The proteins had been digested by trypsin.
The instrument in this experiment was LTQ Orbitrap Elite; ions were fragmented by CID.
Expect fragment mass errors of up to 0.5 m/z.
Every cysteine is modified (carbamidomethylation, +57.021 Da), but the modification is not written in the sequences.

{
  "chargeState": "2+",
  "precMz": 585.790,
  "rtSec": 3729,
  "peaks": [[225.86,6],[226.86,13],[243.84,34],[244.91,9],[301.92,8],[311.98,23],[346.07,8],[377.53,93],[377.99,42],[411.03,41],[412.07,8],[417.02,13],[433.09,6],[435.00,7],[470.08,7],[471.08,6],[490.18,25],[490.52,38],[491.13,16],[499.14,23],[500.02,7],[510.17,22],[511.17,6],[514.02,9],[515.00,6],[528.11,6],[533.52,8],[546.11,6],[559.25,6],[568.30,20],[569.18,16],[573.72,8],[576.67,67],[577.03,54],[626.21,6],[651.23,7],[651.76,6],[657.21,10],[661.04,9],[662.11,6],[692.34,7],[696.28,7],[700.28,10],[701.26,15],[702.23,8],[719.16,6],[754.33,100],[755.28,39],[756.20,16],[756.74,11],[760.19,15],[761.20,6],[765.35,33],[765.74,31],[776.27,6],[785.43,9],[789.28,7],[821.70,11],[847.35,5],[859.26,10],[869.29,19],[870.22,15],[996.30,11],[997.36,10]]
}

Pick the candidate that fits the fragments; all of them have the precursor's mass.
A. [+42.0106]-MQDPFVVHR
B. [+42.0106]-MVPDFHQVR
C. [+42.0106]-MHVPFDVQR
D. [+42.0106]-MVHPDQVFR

Candidate A, [+42.0106]-MQDPFVVHR. Matched b and y ions per candidate: 17 for A, 3 for B, 5 for C and 5 for D.

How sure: near certain
Peak identities:
m/z 754.33: y6
m/z 377.53: y6^2
m/z 576.67: precursor-H2O^2
m/z 411.03: y3
m/z 755.28: y6 isotope
m/z 499.14: y8^2 or b8^2
m/z 311.98: y2
m/z 510.17: y4
m/z 869.29: y7
m/z 760.19: b6
m/z 417.02: b3
m/z 996.30: b8
m/z 997.36: y8
m/z 859.26: b7
m/z 657.21: y5
m/z 661.04: b5
m/z 514.02: b4
m/z 412.07: y3 isotope
m/z 301.92: b2
m/z 511.17: y4 isotope
m/z 761.20: b6 isotope